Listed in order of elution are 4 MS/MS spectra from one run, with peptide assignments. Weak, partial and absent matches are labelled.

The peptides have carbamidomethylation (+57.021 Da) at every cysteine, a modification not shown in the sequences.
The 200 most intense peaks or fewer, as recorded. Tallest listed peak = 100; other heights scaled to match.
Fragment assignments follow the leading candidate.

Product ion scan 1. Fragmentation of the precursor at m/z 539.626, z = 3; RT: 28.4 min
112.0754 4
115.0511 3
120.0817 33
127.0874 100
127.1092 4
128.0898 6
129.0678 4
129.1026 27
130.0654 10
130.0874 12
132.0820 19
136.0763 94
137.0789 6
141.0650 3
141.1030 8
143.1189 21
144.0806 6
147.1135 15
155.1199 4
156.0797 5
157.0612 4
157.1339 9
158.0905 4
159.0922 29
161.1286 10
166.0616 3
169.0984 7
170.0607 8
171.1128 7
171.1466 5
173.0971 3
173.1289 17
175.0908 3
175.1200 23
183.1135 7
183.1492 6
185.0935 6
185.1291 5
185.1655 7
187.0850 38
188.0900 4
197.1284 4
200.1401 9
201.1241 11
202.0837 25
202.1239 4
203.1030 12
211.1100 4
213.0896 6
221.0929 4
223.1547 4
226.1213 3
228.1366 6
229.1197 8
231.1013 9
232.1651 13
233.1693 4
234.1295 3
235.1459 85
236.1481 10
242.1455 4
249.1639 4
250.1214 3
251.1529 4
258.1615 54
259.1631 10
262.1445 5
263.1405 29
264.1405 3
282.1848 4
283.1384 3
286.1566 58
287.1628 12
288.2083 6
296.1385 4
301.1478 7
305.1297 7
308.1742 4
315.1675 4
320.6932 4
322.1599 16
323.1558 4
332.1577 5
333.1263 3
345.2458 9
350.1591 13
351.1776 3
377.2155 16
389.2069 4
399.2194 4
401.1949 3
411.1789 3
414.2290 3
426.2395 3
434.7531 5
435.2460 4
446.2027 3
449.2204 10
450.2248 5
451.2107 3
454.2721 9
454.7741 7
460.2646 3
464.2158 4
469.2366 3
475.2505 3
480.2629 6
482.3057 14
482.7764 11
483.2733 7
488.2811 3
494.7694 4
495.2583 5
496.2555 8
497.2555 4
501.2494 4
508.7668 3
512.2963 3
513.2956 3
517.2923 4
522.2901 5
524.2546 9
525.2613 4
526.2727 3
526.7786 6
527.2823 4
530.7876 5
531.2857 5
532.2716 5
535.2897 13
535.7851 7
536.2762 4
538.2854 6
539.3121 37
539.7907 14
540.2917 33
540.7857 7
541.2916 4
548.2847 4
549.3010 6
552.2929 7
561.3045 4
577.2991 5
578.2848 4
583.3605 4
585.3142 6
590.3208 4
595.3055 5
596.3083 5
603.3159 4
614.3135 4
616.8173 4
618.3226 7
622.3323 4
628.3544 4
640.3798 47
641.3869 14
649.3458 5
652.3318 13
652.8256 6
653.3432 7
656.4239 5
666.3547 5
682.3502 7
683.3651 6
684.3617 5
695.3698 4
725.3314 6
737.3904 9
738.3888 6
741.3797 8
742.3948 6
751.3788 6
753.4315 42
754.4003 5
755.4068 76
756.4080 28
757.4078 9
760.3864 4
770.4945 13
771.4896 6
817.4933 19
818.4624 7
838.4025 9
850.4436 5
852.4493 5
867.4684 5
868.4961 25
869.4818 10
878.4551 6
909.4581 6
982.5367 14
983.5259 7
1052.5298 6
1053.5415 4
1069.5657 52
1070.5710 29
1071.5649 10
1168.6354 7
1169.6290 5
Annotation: -
Putative peptide: unidentified

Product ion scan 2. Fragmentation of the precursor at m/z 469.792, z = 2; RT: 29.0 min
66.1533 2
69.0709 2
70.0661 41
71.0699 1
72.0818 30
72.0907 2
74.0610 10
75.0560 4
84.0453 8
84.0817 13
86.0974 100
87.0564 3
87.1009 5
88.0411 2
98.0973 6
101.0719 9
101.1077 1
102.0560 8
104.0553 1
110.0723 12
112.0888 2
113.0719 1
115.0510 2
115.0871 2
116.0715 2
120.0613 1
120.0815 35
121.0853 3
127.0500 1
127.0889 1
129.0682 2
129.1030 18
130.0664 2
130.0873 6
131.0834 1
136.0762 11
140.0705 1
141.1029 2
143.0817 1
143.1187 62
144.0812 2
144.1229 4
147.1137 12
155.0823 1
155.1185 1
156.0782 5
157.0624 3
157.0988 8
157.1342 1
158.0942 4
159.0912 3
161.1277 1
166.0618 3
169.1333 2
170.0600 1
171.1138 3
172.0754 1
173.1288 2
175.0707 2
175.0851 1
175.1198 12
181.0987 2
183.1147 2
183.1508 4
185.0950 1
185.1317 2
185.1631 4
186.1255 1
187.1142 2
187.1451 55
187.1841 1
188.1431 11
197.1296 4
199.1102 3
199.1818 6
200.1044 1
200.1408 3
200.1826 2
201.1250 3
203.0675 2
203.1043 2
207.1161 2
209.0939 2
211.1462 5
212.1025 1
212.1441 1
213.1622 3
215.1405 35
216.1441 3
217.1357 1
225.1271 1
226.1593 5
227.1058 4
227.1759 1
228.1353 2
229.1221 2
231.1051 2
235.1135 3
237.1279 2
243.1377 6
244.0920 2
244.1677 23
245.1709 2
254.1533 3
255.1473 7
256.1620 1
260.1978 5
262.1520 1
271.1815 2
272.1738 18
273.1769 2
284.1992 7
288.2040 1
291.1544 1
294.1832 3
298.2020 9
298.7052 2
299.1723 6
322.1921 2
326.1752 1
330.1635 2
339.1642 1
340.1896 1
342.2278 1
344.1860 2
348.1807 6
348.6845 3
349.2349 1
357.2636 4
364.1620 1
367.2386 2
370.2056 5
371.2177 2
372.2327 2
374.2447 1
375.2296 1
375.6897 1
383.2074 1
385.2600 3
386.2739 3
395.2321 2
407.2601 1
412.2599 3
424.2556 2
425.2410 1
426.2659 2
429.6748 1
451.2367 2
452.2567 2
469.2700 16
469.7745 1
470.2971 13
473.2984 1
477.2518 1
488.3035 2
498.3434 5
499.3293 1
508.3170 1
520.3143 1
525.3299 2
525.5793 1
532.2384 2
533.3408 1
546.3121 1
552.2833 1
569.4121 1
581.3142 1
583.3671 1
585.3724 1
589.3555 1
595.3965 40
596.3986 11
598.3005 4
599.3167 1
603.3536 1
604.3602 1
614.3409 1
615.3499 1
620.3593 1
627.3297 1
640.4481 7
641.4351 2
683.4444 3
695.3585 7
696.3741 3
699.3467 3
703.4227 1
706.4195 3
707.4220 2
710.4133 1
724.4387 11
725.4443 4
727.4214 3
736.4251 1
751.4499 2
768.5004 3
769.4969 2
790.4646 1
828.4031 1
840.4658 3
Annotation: 175.1198 is y1+ +R, 272.1738 is y2+ +P, 385.2600 is y3+ +I, 498.3434 is y4+ +L, 595.3965 is y5+ +P, 298.2020 is y5++, 724.4387 is y6+ +E, 215.1405 is b2+ +TL, 344.1860 is b3+ +E, 158.0942 is y1-NH3+, 255.1473 is y2-NH3+, 197.1296 is b2-H2O+, 326.1752 is b3-H2O+, 74.0610 is a1+, 187.1451 is a2+, 183.1508 is int PL-CO, 199.1102 is int EP-CO, 199.1818 is int LI-CO, 209.0939 is int EP-H2O, 211.1462 is int PL, 225.1271 is int LE-H2O, 227.1058 is int EP, 227.1759 is int LI, 243.1377 is int LE, 340.1896 is int LEP, 70.0661 is immonium P, 84.0453 is immonium E-H2O, 86.0974 is immonium L/I, 102.0560 is immonium E, 112.0888 is immonium R-NH3, 71.0699 is immonium P 13C, 87.1009 is immonium L/I 13C, 200.1826 is int LI-CO 13C, 216.1441 is b2+ 13C, 273.1769 is y2+ 13C, 298.7052 is y5++ 13C, 596.3986 is y5+ 13C, 725.4443 is y6+ 13C
Putative peptide: TLEPLIPR [0.99]
PTMs: none | Theoretical neutral mass: 937.5597 Da | Bond coverage: 6 of 7 | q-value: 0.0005 | Protein: Scaffold protein ILK (ILK, Q13418)

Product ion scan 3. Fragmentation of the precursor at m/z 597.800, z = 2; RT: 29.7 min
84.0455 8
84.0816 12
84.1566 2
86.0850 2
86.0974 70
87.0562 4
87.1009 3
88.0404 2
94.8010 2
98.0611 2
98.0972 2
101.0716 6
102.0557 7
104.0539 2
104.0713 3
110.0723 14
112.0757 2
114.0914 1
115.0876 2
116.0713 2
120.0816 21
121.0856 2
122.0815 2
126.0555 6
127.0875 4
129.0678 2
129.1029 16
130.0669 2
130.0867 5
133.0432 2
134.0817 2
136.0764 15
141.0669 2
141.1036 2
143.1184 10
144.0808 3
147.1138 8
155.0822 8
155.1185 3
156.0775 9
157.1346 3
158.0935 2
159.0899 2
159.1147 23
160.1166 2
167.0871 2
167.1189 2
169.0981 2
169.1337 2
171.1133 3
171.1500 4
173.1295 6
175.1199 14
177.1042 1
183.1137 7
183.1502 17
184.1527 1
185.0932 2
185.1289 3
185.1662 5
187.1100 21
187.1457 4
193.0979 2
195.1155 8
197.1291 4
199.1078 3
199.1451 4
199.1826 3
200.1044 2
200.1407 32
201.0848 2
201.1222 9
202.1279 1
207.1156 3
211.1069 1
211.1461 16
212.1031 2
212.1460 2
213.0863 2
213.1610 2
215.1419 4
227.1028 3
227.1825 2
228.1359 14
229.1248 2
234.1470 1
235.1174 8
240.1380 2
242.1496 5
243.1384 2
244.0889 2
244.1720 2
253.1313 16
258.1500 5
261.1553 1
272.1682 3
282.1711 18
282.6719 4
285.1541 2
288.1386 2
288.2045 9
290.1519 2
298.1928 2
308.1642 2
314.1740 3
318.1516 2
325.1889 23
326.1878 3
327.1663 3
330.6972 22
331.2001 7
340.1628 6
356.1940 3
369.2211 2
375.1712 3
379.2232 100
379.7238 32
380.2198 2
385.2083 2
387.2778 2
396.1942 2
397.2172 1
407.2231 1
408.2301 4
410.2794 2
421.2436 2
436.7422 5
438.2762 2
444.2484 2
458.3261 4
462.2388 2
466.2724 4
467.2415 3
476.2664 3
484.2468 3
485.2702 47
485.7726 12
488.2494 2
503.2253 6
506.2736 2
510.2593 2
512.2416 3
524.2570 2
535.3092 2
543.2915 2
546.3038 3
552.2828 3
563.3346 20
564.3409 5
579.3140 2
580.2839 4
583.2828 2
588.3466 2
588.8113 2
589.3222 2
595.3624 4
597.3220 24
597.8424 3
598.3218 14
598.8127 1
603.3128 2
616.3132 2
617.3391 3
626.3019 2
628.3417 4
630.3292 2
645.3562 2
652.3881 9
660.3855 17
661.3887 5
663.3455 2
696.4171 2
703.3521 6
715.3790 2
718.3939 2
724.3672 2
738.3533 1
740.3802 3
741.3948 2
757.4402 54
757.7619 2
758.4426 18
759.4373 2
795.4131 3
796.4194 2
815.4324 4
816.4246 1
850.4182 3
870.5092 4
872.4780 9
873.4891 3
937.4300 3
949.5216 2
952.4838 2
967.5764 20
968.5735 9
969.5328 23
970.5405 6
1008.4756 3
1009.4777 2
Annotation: 156.0775 is y1+ +H, 253.1313 is y2+ +P, 340.1628 is y3+ +S, 503.2253 is y4+ +Y, 616.3132 is y5+ +I, 703.3521 is y6+ +S, 850.4182 is y7+ +F, 937.4300 is y8+ +S, 1008.4756 is y9+ +A, 187.1100 is b2+ +SV, 258.1500 is b3+ +A, 169.0981 is b2-H2O+, 240.1380 is b3-H2O+, 327.1663 is b4-H2O+, 159.1147 is a2+, 86.0974 is immonium L/I, 110.0723 is immonium H, 120.0816 is immonium F, 136.0764 is immonium Y, 87.1009 is immonium L/I 13C, 121.0856 is immonium F 13C, 160.1166 is a2+ 13C, 1009.4777 is y9+ 13C
Putative peptide: SVASFSIYSPH [0.85]
PTMs: none | Theoretical neutral mass: 1193.5717 Da | Bond coverage: 9 of 10 | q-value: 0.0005 | Protein: Carboxypeptidase Q (CPQ, Q9Y646)

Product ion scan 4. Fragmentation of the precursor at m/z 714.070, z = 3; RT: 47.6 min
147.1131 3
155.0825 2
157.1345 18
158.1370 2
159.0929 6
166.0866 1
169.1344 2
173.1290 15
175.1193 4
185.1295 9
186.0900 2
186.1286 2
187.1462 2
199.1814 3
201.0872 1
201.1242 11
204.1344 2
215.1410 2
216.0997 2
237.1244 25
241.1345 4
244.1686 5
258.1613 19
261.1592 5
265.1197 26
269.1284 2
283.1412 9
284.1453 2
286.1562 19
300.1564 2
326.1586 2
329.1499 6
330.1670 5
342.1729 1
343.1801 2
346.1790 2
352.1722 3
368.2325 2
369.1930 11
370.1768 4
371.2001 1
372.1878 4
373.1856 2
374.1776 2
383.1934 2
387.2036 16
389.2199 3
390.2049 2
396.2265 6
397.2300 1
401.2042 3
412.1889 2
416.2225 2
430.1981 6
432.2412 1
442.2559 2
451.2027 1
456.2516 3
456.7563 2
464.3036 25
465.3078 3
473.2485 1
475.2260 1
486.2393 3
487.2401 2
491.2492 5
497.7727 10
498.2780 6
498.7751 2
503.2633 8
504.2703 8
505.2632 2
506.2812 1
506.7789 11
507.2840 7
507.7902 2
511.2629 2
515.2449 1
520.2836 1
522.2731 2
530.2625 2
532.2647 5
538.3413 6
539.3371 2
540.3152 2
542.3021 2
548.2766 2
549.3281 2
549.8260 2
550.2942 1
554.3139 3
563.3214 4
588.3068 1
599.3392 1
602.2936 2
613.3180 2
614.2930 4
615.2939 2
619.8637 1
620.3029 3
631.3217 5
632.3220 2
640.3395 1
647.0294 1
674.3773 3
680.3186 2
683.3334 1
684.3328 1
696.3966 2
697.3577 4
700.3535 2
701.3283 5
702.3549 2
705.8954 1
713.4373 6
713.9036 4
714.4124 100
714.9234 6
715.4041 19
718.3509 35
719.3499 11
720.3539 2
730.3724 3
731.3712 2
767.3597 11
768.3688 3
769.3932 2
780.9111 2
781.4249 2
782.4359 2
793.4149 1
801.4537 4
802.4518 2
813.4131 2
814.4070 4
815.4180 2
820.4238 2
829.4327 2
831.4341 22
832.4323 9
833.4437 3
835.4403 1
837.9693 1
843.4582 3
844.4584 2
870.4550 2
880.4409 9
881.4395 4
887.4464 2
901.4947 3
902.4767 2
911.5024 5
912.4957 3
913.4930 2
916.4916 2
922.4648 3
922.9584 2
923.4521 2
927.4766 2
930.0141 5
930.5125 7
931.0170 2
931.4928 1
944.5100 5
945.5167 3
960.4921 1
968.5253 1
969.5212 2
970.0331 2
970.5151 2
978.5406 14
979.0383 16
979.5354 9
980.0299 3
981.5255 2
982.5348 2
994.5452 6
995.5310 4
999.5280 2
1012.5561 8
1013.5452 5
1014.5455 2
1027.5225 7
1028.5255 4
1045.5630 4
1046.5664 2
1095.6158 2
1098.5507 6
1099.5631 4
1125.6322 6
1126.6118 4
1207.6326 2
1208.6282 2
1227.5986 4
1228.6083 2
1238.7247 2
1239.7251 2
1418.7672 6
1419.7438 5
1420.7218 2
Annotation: 147.1131 is y1+ +K, 204.1344 is y2+ +G, 261.1592 is y3+ +G, 389.2199 is y4+ +Q, 503.2633 is y5+ +N, 631.3217 is y6+ +Q, 718.3509 is y7+ +S, 831.4341 is y8+ +L, 416.2225 is y8++, 944.5100 is y9+ +L, 1045.5630 is y10+ +T, 901.4947 is y16++, 930.0141 is y17++ +G, 978.5406 is y18++ +P, 185.1295 is b2+ +AL, 1095.6158 is b10+, 372.1878 is y4-NH3+, 486.2393 is y5-NH3+, 614.2930 is y6-NH3+, 700.3535 is y7-H2O+, 701.3283 is y7-NH3+, 813.4131 is y8-H2O+, 814.4070 is y8-NH3+, 927.4766 is y9-NH3+, 969.5212 is y18-H2O++, 970.0331 is y18-NH3++, 563.3214 is b6-NH3+, 157.1345 is a2+, 283.1412 is int PGQ, 396.2265 is int LPGQ, 491.2492 is int FETL, 538.3413 is int PGQLK[Methyl], 588.3068 is int PFETL, 158.1370 is a2+ 13C, 284.1453 is int PGQ 13C, 397.2300 is int LPGQ 13C, 615.2939 is y6-NH3+ 13C, 632.3220 is y6+ 13C, 719.3499 is y7+ 13C, 720.3539 is y7+ 13C2, 832.4323 is y8+ 13C, 930.5125 is y17++ 13C, 931.0170 is y17++ 13C2, 945.5167 is y9+ 13C, 979.0383 is y18++ 13C, 979.5354 is y18++ 13C2, 980.0299 is y18++ 13C3, 1046.5664 is y10+ 13C
Putative peptide: ALPGQLK[Methyl]PFETLLSQNQGGK [0.65] or ALPGQLKPFE[Methyl]TLLSQNQGGK [0.25]
Localization is not certain.
Protein: Glutathione S-transferase P (GSTP1, P09211)

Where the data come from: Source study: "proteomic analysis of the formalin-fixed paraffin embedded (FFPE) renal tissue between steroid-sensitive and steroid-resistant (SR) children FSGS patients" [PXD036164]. The sample comes from Homo sapiens. Sample conditions: material: kidney biopsy, formalin-fixed paraffin-embedded; clinical group: focal segmental glomerulosclerosis (children). The proteins had been digested by trypsin. Mass spectrometer: Q Exactive HF. Fragmentation method: HCD.